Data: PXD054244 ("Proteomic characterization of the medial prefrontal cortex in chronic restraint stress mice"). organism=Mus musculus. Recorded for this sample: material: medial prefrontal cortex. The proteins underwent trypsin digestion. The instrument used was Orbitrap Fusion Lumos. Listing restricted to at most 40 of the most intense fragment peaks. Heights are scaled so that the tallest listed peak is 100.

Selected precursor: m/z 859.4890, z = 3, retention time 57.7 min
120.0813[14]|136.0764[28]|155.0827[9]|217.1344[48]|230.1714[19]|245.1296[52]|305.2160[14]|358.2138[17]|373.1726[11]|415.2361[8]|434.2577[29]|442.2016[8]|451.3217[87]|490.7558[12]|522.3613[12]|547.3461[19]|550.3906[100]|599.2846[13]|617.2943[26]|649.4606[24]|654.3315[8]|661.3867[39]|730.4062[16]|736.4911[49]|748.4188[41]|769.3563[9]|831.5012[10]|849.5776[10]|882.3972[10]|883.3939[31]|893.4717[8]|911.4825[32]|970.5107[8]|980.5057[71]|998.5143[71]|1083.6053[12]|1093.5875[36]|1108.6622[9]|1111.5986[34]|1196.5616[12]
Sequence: (+304.21)-ELNSYSIPFLGSDISVVK(+304.21) (confident)
Precursor error: +2.2 ppm
Backbone bonds with an ion: 13 of 17
From protein: Saccharopine dehydrogenase-like oxidoreductase (Sccpdh, Q8R127)
Organism: Mus musculus
Observed mass: 2575.445 Da
Residues whose order the peaks leave open: P8-L10, G11-D13
Matched peaks:
120.08: Imm-F
136.08: Imm-Y
217.13: int. PF-CO
245.13: int. PF
305.22: intact tag
358.21: int. IPF
373.17: int. LGSD
415.24: int. PFLG
434.26: b1
451.32: y1
547.35: b2
550.39: y2
617.29: int. PFLGSD
649.46: y3
661.39: b3
730.41: b4-H2O
736.49: y4
748.42: b4
849.58: y5
893.47: b5-H2O
911.48: b5
980.51: b6-H2O
998.51: b6
1083.61: a7
1093.59: b7-H2O
1108.66: y8
1111.60: b7